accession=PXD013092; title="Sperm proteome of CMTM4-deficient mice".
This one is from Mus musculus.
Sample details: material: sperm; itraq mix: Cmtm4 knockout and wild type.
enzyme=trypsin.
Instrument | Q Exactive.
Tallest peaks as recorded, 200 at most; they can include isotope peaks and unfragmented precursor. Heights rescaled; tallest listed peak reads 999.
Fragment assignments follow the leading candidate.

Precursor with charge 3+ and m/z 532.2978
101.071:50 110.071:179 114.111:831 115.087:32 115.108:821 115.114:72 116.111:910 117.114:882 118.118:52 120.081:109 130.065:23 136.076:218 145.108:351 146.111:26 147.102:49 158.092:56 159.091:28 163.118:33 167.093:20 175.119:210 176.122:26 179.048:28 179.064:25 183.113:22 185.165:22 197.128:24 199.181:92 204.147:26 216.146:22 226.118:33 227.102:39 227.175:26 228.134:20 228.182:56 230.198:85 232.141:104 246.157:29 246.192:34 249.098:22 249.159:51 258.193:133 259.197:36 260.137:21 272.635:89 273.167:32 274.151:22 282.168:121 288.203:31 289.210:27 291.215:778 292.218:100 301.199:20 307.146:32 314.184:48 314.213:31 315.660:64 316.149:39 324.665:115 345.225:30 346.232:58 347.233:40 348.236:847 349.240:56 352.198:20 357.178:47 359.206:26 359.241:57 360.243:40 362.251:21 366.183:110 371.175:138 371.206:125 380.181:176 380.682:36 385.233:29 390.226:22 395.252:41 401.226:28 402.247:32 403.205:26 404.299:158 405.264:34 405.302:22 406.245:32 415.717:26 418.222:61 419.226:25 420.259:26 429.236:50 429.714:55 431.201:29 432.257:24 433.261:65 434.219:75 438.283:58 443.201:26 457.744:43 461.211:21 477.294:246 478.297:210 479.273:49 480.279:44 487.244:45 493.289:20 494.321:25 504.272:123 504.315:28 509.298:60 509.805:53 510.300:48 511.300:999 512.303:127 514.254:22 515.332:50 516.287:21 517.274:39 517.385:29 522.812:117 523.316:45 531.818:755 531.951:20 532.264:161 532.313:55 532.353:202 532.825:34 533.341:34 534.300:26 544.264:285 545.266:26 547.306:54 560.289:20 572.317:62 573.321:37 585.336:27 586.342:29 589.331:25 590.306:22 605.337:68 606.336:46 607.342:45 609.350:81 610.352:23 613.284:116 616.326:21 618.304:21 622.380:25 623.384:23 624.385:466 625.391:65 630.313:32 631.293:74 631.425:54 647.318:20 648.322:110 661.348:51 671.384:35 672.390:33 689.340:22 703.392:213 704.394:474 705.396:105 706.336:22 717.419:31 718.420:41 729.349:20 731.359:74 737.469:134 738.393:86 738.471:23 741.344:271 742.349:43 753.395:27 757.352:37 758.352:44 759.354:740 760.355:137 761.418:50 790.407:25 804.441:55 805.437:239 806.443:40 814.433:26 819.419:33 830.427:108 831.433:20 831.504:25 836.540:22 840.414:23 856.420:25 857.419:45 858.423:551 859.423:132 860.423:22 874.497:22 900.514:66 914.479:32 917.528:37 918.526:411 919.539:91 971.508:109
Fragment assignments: 291.215 y1 | 348.236 y2 | 511.300 y3 | 624.385 y4 | 737.469 y5 | 836.540 y6 | 282.168 b1 | 429.236 b2 | 544.264 b3 | 272.635 b3(2+) | 631.293 b4 | 316.149 b4(2+) | 759.354 b5 | 380.181 b5(2+) | 858.423 b6 | 429.714 b6(2+) | 971.508 b7 | 493.289 y3-18 | 613.284 b4-18 | 307.146 b4-18(2+) | 741.344 b5-18 | 371.175 b5-18(2+) | 840.414 b6-18 | 731.359 a5 | 830.427 a6 | 199.181 internal II-28 | 227.175 internal II | 228.134 internal QV | 101.071 Imm-Q | 110.071 Imm-H | 120.081 Imm-F | 136.076 Imm-Y | 145.108 tag ion | 114.111 tag reporter | 115.108 tag reporter | 115.114 tag reporter | 116.111 tag reporter | 117.114 tag reporter | 118.118 tag reporter iso1 | 146.111 tag ion iso1 | 292.218 y1 iso1 | 349.240 y2 iso1 | 380.682 b5(2+) iso1 | 512.303 y3 iso1 | 545.266 b3 iso1 | 625.391 y4 iso1 | 738.471 y5 iso1 | 742.349 b5-18 iso1 | 760.355 b5 iso1 | 831.433 a6 iso1 | 859.423 b6 iso1 | 860.423 b6 iso2
ID: [+144.1021]-HFDSQVIIYGK[+144.1021] (99%)
Modifications: an iTRAQ 4-plex tag on the N-terminus and an iTRAQ 4-plex tag on K11
Molecular formula: C69[13C]6H115N17[15N]2O19
Backbone bonds with an ion: 10 of 10
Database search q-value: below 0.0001
Measured neutral mass: 1593.872 Da
Residues whose order the peaks leave open: none